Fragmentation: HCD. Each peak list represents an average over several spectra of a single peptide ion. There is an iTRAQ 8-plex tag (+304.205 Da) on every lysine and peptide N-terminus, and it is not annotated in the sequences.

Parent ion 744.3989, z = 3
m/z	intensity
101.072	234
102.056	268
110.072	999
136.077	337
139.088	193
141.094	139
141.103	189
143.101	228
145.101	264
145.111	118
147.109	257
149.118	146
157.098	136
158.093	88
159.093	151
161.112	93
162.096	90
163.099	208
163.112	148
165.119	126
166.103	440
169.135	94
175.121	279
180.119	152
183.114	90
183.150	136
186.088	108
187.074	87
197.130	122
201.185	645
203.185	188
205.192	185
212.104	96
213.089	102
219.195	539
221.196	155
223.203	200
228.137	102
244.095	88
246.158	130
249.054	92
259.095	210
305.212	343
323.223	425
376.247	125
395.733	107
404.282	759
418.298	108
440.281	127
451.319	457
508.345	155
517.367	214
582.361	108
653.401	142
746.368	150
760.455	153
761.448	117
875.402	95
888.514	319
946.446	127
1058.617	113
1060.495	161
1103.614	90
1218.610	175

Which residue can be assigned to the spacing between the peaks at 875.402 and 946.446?
The two peaks differ by 71.044; this matches alanine (A), residue mass 71.037.

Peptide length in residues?
Its length is 18 residues.

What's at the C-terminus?
Arginine, written R.

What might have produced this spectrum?
VLGGEQVAINAEIEEEAR
Conf.: 99%

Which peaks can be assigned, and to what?
175.12,y1 +R
246.16,y2 +A
746.37,y6
875.40,y7 +E
946.45,y8 +A
1060.50,y9 +N
404.28,b1 +V
517.37,b2 +L
760.46,b5 +GGE
888.51,b6 +Q
1058.62,b8 +VA
158.09,y1-NH3
101.07,Q immonium
102.06,E immonium
305.21,whole tag
761.45,b5 iso1

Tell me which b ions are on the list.
b1, b2, b5, b6 and b8.

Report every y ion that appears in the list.
y1, y2, y6, y7, y8 and y9.

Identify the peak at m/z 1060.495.
Assignment for m/z 1060.495: y9, i.e. the last 9 residues (NAEIEEEAR), charge 1+.